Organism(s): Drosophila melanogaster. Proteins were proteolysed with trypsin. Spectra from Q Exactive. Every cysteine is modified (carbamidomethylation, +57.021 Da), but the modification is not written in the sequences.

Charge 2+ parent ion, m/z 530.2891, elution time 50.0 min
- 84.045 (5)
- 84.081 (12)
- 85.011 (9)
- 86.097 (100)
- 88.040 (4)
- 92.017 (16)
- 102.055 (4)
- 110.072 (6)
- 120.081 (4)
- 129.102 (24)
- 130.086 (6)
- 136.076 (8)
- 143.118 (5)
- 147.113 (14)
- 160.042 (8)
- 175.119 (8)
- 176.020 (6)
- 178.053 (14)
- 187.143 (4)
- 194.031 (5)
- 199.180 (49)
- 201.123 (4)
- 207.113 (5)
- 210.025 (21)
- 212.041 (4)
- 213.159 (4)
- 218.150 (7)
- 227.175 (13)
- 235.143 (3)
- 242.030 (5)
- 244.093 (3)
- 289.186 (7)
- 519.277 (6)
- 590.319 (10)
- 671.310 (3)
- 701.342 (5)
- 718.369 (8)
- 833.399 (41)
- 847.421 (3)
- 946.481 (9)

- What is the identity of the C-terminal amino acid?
  K, lysine.

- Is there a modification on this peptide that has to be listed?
  None.

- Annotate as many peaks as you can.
  147.11 = y1 +K | 218.15 = y2 +A | 289.19 = y3 +A | 519.28 = y5 +TE | 590.32 = y6 +A | 718.37 = y7 +Q | 833.40 = y8 +D | 946.48 = y9 +L | 227.18 = b2 +LL | 129.10 = y1-H2O | 130.09 = y1-NH3 | 201.12 = y2-NH3 | 701.34 = y7-NH3 | 199.18 = a2 | 244.09 = int DQ | 84.05 = immonium E-H2O | 84.08 = immonium K-NH3 | 86.10 = immonium L/I | 88.04 = immonium D | 102.06 = immonium E

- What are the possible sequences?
  #1 LLDQATEAAK (99%)

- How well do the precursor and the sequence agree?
  Theoretical m/z = 530.2877, thus error = +2.7 ppm.

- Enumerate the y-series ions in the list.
  y1, y2, y3, y5, y6, y7, y8 and y9.

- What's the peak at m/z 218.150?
  At m/z 218.150 the ion is y2, which denotes the last 2 residues (AK), charge 1+.

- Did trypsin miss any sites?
  No missed cleavages.